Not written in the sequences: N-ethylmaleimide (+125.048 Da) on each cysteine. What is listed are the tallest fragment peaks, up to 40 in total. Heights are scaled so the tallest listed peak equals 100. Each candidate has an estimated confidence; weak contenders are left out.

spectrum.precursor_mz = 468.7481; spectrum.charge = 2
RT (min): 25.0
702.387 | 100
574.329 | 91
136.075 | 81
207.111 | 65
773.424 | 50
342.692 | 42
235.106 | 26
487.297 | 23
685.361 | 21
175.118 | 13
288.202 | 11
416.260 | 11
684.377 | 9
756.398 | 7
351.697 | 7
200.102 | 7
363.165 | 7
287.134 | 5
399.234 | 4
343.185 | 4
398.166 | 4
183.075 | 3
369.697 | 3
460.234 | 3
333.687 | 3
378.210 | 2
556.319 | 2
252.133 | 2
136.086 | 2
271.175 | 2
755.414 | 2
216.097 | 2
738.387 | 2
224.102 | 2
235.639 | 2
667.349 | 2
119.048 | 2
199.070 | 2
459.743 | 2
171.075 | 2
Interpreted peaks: 175.12 [y1 +R], 288.20 [y2 +I], 416.26 [y3 +Q], 487.30 [y4 +A], 574.33 [y5 +S], 702.39 [y6 +Q], 351.70 [y6^2], 773.42 [y7 +A], 235.11 [b2 +YA], 363.17 [b3 +Q], 271.18 [y2-17], 399.23 [y3-17], 235.64 [y4-17^2], 556.32 [y5-18], 684.38 [y6-18], 685.36 [y6-17], 342.69 [y6-18^2], 343.19 [y6-17^2], 755.41 [y7-18], 756.40 [y7-17], 378.21 [y7-18^2], 207.11 [a2], 459.74 [precursor-18^2], 460.23 [precursor-17^2], 200.10 [int AQ], 216.10 [int QS], 287.13 [int AQS], 136.08 [imm(Y)]
Rank 1: YAQSAQIR
Reliability: 99%
Not ruled out: none close
Molecular formula: C40H65N13O13 | Precursor mass error: -0.9 ppm | From protein: Small ribosomal subunit protein eS1 (RPS1, A0A511K9V3) | Position in protein: 1138-1145 | Neutral mass: 935.482 Da | Peptide ends: one end was not made by the enzyme

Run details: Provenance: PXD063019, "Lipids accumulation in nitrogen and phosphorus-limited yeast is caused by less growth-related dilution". Organisms in this study: Yarrowia lipolytica and Rhodotorula toruloides. Experimental condition: strain: IFO0880; material: cells; method: label-free data-dependent acquisition, Orbitrap Fusion Lumos. Protease for the digest: trypsin. Precursor fragmentation: HCD.